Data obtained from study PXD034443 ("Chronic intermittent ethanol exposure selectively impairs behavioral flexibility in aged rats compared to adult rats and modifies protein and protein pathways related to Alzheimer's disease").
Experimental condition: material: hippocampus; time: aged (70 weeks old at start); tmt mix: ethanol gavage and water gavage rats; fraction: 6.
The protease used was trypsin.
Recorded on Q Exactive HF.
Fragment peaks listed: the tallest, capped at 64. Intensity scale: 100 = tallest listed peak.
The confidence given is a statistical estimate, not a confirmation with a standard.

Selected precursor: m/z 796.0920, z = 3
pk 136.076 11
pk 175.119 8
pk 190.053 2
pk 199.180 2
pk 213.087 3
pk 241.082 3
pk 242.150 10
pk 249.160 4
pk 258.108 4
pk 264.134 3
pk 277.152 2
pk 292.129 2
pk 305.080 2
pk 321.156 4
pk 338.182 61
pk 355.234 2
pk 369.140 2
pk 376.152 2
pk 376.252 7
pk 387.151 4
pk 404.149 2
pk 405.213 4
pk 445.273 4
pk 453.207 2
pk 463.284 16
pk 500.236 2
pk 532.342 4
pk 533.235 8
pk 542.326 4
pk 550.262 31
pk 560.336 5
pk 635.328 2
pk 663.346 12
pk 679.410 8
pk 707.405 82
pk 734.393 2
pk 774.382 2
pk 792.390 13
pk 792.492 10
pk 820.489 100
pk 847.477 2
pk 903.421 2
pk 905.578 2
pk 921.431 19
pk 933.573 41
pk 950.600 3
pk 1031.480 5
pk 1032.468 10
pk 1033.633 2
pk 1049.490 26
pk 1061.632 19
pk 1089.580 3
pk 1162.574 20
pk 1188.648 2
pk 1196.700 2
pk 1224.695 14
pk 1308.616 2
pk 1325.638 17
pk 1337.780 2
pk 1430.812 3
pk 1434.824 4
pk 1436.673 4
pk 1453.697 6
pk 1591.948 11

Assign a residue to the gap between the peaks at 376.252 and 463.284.
Delta = 87.032; match: serine (S) (residue mass 87.032).

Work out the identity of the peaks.
imm(Y) 136.076
y1+ 175.119
int. PD 213.087
int. LQ 242.150
int. YI-CO 249.160
int. QE 258.108
int. QY-CO 264.134
int. YI 277.152
int. QY 292.129
y2-NH3+ 321.156
y2+ 338.182
int. LLQ 355.234
int. QEE-H2O 369.140
int. PDY 376.152
b1+ 376.252
int. QEE 387.151
int. LQY 405.213
b2-H2O+ 445.273
y3+ 453.207
b2+ 463.284
int. IQEE 500.236
a3+ 532.342
y4-NH3+ 533.235
b3-H2O+ 542.326
y4+ 550.262
b3+ 560.336
y5+ 663.346
a4+ 679.410
b4+ 707.405
y6-H2O+ 774.382
y6+ 792.390
a5+ 792.492
b5+ 820.489
y7-H2O+ 903.421
a6+ 905.578
y7+ 921.431
b6+ 933.573
y8-H2O+ 1031.480
y8-NH3+ 1032.468
a7+ 1033.633
y8+ 1049.490
b7+ 1061.632
y9+ 1162.574
a8+ 1196.700
b8+ 1224.695
y10-NH3+ 1308.616
y10+ 1325.638
b9+ 1337.780
y11-NH3+ 1436.673
y11+ 1453.697

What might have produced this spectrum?
1. (tmtpro)-ASPFLLQYIQEEIPDYR, 99%

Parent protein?
Phosphoribosyl pyrophosphate synthase-associated protein 2 (Prpsap2, O08618), residues 165 to 181.

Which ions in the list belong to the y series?
y1, y2, y3, y4, y5, y6, y7, y8, y9, y10 and y11.

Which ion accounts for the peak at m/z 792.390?
Ion: y6+. m/z: 792.390. Corresponds to the last 6 residues (EIPDYR), charge 1+.